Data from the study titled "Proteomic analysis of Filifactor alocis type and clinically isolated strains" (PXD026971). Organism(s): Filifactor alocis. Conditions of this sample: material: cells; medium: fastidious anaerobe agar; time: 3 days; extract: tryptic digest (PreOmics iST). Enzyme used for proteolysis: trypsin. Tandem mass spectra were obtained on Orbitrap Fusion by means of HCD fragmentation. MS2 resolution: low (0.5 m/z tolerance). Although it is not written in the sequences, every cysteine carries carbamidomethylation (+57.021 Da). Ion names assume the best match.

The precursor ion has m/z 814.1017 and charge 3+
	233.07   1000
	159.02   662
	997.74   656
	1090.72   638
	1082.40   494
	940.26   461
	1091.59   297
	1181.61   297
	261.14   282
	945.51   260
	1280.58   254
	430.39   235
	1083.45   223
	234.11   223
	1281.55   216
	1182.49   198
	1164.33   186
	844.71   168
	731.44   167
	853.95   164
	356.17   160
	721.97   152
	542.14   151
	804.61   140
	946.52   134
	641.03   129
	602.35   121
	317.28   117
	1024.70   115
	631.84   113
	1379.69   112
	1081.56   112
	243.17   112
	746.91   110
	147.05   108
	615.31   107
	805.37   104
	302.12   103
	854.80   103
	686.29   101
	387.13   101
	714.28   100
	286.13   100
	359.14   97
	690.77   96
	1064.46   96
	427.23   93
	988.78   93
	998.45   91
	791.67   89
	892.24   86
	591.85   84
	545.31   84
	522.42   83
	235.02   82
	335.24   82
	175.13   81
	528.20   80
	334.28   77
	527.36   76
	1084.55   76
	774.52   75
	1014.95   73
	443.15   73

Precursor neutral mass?
(m/z − 1.00728) × 3 = 2439.283 Da.

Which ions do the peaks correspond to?
mz,ion
147.05,y1
317.28,y3
430.39,y4
545.31,y5
602.35,y6
731.44,y7
945.51,y9
1082.40,y10
1181.61,y11
1280.58,y12
641.03,y12++
1379.69,y13
690.77,y13++
746.91,y14++
804.61,y15++
853.95,y16++
940.26,y18++
997.74,y19++
1090.72,y20++
1164.33,y21++
261.14,b2
527.36,y5-H2O
528.20,y5-NH3
714.28,y7-NH3
1064.46,y10-H2O
233.07,a2
243.17,b2-H2O or y2-NH3
159.02,Imm-W
946.52,y9 iso1
1083.45,y10 iso1
1182.49,y11 iso1
1281.55,y12 iso1

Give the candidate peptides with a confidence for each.
LFWDGDVDLVVVHTIEGDIGIK (strong)

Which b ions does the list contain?
b2.

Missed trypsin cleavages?
None.

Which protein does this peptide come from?
ATP synthase epsilon chain (atpC, D6GTR1), residues 14 to 35.

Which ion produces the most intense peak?
The peak at m/z 233.07 comes from a2, that is, the first 2 residues (LF), charge 1+, minus CO.